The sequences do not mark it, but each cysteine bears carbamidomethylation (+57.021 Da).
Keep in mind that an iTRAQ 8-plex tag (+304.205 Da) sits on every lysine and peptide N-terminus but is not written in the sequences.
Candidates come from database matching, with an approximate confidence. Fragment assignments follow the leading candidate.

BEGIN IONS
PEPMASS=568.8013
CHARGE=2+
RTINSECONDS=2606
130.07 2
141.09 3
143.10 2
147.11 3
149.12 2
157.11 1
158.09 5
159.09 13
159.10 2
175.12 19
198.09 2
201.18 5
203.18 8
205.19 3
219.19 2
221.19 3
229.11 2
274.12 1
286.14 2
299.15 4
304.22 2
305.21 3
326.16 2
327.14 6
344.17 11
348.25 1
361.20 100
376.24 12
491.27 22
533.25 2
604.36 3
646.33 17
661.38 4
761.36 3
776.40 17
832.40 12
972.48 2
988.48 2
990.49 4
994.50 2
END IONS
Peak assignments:
157.11 y1-18
158.09 y1-17
159.09 immonium W
175.12 y1
286.14 internal DLG
344.17 y2-17
348.25 a1
361.20 y2
376.24 b1
491.27 b2
533.25 y4
604.36 b3
646.33 y5
661.38 b4
761.36 y6
776.40 b5
Proposed peptide: ADLGDWR, probability 99%
Mods: only the fixed ones | Elemental formula: C43[13C]7H77N14[15N]O15 | Calculated mass: 1135.5929 Da | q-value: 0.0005

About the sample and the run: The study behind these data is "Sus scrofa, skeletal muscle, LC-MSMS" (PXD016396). Origin (species): Sus scrofa domesticus. Sample details: run type: fraction series; strain: Duroc x Landrace x Large White crossbred; material: longissimus dorsi skeletal muscle; multiplexed diets: control (1.31% lysine), lysine deficiency (0.83% lysine), lysine rescue, pooled reference; fraction: 10. Protease used: trypsin. Instrument: Orbitrap Fusion, HCD.